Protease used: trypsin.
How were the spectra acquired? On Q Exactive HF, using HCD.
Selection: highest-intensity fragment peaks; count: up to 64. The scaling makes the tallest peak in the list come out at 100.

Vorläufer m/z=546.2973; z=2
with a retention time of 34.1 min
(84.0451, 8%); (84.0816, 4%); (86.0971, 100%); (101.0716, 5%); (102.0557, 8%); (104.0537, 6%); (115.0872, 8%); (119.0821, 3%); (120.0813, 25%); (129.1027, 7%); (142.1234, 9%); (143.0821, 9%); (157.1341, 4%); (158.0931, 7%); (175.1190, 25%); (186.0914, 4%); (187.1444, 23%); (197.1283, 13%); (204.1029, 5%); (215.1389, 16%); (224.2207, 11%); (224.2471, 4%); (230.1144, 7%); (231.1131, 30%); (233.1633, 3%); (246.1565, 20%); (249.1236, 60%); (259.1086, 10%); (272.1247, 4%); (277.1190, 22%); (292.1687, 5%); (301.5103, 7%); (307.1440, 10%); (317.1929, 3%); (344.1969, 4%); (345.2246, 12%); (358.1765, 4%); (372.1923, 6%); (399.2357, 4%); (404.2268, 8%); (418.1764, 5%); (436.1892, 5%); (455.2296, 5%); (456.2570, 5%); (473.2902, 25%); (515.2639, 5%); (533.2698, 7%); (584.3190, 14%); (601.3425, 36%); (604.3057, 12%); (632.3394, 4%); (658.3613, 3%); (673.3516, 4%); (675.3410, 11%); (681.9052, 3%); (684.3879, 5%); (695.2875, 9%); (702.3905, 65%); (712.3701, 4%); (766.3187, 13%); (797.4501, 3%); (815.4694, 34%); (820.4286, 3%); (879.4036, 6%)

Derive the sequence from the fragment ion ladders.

The precursor's neutral mass is 1090.580 Da, given m/z 546.2973 and charge 2+.

Beginning at water plus a proton (19.018), read the y ions from the C-terminus:
y1 175.1190: +156.1012 = R
y2 246.1565: +71.0375 = A
y3 345.2246: +99.0681 = V
y5 601.3425: +256.1179 = possibly Q + Q
y6 702.3905: +101.0480 = T
y7 815.4694: +113.0789 = L/I
From the final y ion to the whole peptide (MH+): 276.12 = a gap (could be E + F, in either order)

So far the sequence reads <276.12>LT<256.1179>VAR, with masses in place of the unread parts. I and L are not distinguished.

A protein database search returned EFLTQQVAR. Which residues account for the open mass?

- EF: calculated 276.111, observed 276.12
- QQ: calculated 256.117, observed 256.1179
Calculated mass 1090.577 Da; observed 1090.580 Da.

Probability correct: 0.99
Interpreted peaks: 84.0451 Imm-E-H2O | 86.0971 Imm-L/I | 101.0716 Imm-Q | 102.0557 a1 | 120.0813 Imm-F | 158.0931 y1-NH3 | 175.1190 y1 | 187.1444 LT-CO internal | 197.1283 LT-H2O internal | 215.1389 LT internal | 230.1144 TQ internal | 246.1565 y2 | 249.1236 a2 | 259.1086 b2-H2O | 277.1190 b2 | 345.2246 y3 | 372.1923 b3-H2O | 399.2357 y7-H2O^2 | 456.2570 y4-NH3 | 584.3190 y5-NH3 | 601.3425 y5 | 702.3905 y6 | 815.4694 y7